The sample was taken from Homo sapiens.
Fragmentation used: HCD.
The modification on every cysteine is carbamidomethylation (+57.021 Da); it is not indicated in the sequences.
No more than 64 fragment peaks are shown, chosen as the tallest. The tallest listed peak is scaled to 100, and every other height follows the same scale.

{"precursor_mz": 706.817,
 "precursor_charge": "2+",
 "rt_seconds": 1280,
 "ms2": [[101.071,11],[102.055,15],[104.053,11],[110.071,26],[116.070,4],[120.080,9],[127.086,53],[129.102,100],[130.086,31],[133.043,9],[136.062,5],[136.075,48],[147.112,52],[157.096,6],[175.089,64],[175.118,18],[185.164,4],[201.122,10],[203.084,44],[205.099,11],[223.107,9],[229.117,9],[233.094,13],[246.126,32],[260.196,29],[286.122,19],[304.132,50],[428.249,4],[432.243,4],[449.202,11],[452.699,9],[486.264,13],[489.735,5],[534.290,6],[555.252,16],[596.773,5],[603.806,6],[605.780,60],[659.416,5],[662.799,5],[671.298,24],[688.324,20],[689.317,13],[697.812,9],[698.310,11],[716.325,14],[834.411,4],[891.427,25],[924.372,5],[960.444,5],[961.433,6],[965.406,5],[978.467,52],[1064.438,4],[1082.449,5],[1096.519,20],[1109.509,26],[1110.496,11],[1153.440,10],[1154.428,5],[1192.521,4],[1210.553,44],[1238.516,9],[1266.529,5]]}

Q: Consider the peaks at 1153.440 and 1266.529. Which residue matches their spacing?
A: The gap equals 113.089 and corresponds to leucine or isoleucine (L/I), which has a residue mass of 113.084.

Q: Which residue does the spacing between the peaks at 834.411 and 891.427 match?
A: Peak-to-peak difference 57.016; matches glycine (G), residue mass 57.021.

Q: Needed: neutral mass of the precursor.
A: By the relation M = (m/z − 1.00728) × 2, M is 1411.619 Da.

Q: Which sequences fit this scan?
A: AMTMSGERECLK
Est. probability: 0.90

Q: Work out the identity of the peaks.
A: 147.11 (y1); 260.20 (y2); 834.41 (y6); 891.43 (y7); 978.47 (y8); 489.74 (y8(2+)); 1109.51 (y9); 555.25 (y9(2+)); 1210.55 (y10); 605.78 (y10(2+)); 671.30 (y11(2+)); 203.08 (b2); 304.13 (b3); 1153.44 (b10); 1266.53 (b11); 129.10 (y1-18); 130.09 (y1-17); 960.44 (y8-18); 961.43 (y8-17); 596.77 (y10-18(2+)); 286.12 (b3-18); 175.09 (a2); 697.81 (precursor-18(2+)); 698.31 (precursor-17(2+)); 205.10 (internal MT-28); 233.09 (internal MT); 102.06 (imm(E)); 104.05 (imm(M)); 133.04 (imm(C(cam)))

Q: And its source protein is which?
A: 26S proteasome non-ATPase regulatory subunit 2 (PSMD2, Q13200), residues 130 to 141.